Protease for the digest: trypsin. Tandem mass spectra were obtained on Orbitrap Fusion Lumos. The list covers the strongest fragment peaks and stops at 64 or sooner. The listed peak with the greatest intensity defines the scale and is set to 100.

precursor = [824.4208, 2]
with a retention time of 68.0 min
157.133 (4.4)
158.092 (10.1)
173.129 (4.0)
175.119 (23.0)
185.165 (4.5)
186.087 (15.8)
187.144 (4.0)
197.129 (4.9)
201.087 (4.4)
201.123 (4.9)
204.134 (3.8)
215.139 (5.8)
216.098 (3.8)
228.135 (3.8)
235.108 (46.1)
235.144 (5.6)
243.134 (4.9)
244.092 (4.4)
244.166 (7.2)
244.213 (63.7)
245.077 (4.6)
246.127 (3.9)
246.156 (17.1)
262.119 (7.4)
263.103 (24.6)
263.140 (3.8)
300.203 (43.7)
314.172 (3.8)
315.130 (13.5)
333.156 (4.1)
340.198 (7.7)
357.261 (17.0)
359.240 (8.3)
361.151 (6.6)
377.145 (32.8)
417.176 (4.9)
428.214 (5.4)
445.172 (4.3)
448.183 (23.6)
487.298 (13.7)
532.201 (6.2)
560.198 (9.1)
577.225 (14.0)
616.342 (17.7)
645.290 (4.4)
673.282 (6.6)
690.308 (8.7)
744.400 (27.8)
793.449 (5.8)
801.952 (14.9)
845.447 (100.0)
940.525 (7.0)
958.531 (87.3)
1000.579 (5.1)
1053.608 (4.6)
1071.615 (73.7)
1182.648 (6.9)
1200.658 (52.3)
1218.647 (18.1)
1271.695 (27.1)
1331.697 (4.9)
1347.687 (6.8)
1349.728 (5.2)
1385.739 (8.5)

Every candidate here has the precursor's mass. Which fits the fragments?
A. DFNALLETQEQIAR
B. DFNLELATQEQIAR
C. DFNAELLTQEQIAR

C; DFNAELLTQEQIAR.

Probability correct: 99%
Peak assignments:
y1-NH3	158.092
y1	175.119
internal-NA	186.087
internal-LT-CO	187.144
internal-LT-H2O	197.129
internal-AE	201.087
internal-LT	215.139
a2	235.108
internal-EL	243.134
y2	246.156
internal-FN	262.119
b2	263.103
internal-AEL	314.172
internal-NAE	315.130
internal-FNA	333.156
y3	359.240
b3	377.145
internal-NAEL	428.214
b4	448.183
y4	487.298
b5-NH3	560.198
b5	577.225
y5	616.342
b6-NH3	673.282
b6	690.308
y6	744.400
y7	845.447
y8-H2O	940.525
y8	958.531
y9-H2O	1053.608
y9	1071.615
y10-H2O	1182.648
y10	1200.658
y11	1271.695
y12	1385.739